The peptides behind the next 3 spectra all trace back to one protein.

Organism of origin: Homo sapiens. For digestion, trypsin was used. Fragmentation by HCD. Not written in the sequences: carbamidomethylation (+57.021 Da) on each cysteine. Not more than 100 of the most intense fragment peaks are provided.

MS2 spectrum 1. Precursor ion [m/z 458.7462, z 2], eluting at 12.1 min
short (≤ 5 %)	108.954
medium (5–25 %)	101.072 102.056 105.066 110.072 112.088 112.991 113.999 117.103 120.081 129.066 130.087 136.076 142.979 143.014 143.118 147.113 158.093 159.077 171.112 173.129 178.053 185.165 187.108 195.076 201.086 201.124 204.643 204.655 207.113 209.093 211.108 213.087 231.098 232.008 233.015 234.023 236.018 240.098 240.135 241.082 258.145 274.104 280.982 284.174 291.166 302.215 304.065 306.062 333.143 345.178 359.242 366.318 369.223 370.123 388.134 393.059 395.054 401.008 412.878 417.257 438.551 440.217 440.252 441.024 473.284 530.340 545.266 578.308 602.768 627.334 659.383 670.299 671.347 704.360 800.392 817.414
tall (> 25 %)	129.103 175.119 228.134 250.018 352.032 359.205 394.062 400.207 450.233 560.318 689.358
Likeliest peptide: VQESNALR - confident
Explained peaks:
imm(Q)	101.07
imm(E)	102.06
imm(R-17)	112.09
y1-17	158.09
y1	175.12
b2-17	211.11
b2	228.13
y6(2+)	345.18
y3	359.24
y7-18(2+)	400.21
parent-17(2+)	450.23
y4	473.28
y5	560.32
y6-18	671.35
y6	689.36
y7-17	800.39
y7	817.41

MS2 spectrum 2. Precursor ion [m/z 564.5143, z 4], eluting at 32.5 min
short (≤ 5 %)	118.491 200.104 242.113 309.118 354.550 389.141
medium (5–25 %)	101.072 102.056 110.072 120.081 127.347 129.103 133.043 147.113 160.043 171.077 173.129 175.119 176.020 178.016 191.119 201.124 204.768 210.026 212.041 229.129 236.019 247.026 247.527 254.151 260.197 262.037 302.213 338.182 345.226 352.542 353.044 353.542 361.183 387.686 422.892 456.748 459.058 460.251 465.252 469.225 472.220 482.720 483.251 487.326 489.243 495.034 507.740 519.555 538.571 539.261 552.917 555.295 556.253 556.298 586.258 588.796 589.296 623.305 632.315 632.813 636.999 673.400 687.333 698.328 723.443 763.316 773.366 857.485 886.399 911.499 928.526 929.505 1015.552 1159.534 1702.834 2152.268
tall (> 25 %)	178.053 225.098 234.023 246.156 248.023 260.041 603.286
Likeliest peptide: SHIMGAETHIVSQTCNQDAR - confident
Explained peaks:
imm(Q)	101.07
imm(E)	102.06
imm(H)	110.07
imm(C(cam))	133.04
y1	175.12
b2	225.10
y2-17	229.13
y2	246.16
b3	338.18
y3	361.18
b4	469.23
y4-17	472.22
b9(2+)	482.72
y4	489.24
b10(2+)	539.26
y5-17	586.26
b11(2+)	588.80
b11(2+) 13C	589.30
y5	603.29
b12-18(2+)	623.31
b12(2+)	632.32
b12(2+) 13C	632.81
b13-18(2+)	687.33
y6	763.32
Further peaks fit a co-eluting peptide: LSANQQNILK (2+), giving y1 147.11, b2 201.12, y2 260.20, y4 487.33, y7 857.49, y8 928.53, y9 1015.55

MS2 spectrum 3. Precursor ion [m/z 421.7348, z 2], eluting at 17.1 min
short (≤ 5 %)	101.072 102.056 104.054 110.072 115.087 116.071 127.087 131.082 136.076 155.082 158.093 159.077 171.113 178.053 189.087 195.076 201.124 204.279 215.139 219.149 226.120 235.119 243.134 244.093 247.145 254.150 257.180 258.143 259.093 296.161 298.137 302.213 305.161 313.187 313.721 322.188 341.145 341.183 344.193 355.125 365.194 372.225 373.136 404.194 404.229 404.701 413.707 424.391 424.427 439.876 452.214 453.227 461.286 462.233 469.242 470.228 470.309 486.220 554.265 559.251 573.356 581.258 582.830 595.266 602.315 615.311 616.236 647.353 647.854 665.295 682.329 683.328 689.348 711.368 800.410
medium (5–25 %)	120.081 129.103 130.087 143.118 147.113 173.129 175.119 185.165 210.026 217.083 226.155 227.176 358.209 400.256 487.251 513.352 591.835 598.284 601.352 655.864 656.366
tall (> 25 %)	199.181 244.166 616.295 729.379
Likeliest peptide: ILEENPK - confident
Explained peaks:
imm(E)	102.06
y1-18	129.10
y1-17	130.09
y1	147.11
a2	199.18
internal-LE-28	215.14
y2-18	226.16
b2	227.18
internal-LE	243.13
internal-EN	244.09
y2	244.17
internal-EE	259.09
internal-ENP	341.15
y3-17	341.18
internal-EEN-18	355.13
y3	358.21
y6(2+)	365.19
internal-EEN	373.14
y4-18	469.24
y4-17	470.23
internal-LEEN	486.22
y4	487.25
y5-18	598.28
y5	616.30
y6-18	711.37
y6	729.38

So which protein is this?
Outer kinetochore KNL1 complex subunit KNL1 (KNL1, Q8NG31).